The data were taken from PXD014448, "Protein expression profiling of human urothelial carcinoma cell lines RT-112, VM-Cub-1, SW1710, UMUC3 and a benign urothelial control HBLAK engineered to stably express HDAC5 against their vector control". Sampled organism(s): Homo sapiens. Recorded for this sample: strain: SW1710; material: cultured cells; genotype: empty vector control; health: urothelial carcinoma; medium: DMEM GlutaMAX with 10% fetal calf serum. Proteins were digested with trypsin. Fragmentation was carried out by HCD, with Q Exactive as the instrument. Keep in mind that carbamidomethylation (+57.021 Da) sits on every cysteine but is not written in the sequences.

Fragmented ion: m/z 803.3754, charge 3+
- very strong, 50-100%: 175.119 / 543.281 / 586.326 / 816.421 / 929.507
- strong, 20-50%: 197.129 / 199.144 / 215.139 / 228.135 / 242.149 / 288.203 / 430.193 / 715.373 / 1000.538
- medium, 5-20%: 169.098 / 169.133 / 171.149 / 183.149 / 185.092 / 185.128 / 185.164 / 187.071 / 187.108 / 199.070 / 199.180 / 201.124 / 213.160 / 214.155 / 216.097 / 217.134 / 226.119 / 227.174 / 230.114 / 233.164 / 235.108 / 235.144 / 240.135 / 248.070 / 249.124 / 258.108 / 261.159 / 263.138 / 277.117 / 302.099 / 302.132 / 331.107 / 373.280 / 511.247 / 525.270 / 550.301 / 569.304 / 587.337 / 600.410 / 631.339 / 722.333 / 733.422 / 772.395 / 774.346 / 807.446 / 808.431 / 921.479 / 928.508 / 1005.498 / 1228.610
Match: SCTYYFSVDADVALTEPNSLR
Reliability: 0.90
Calculated monoisotopic mass: 2407.1002 Da; Error: +1.7 ppm; Explained intensity: 38%; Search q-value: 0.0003; Protein: Procollagen-lysine,2-oxoglutarate 5-dioxygenase 1 (PLOD1, Q02809); Position in protein: 374-394; Residues the ladder does not order: S1-C2, T3-V12, P17-S19
Marked peaks:
* 175.12 = y1+
* 248.07 = b2+
* 288.20 = y2+
* 302.10 = int DAD
* 302.13 = int SVD
* 331.11 = b3-H2O+
* 569.30 = y5-NH3+
* 586.33 = y5+
* 715.37 = y6+
* 816.42 = y7+
* 929.51 = y8+
* 1000.54 = y9+